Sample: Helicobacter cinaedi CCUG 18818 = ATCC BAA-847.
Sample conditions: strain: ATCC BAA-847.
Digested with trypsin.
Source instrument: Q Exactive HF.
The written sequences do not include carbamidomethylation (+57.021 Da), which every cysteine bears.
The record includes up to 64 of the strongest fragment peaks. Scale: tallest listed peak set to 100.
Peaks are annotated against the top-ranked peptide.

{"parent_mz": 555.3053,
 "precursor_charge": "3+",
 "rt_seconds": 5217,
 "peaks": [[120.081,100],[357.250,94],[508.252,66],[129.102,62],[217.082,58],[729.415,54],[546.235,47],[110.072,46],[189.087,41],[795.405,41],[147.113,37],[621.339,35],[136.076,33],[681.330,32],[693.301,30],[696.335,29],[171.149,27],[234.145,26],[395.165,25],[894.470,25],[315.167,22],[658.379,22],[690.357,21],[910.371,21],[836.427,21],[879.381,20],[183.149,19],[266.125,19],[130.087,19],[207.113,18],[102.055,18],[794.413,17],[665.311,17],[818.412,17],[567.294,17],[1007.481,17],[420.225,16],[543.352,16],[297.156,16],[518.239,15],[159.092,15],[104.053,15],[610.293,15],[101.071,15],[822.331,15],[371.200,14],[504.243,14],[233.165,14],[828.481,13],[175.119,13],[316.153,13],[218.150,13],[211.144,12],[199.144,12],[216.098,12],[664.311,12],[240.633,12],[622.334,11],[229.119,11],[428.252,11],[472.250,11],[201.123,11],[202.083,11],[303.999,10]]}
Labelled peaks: 357.250 = y3, 508.252 = b4, 129.102 = y1-H2O, 729.415 = y7, 110.072 = Imm-H, 147.113 = y1, 621.339 = b5, 395.165 = b3, 315.167 = int SQV, 658.379 = y6, 690.357 = b6-H2O, 836.427 = b7, 266.125 = b2, 130.087 = y1-NH3, 102.055 = Imm-E, 818.412 = b7-H2O, 543.352 = y5, 297.156 = int SQV-H2O, 101.071 = Imm-Q, 828.481 = y8, 428.252 = int LSQV
Sequence: HQEILSQVADSVPIK, 99%
Precursor mass error: -0.0 ppm | Explained intensity: 41% | Bond coverage: 10 of 14 | Neutral mass: 1662.894 Da
Probable second peptide in the scan: MREEFEQFIKDYETHSK, charge 4, m/z 555.01; its peaks: 234.145 = y2, 472.250 = y4, 546.235 = b4, 693.301 = b5, 879.381 = y7, 1007.481 = y8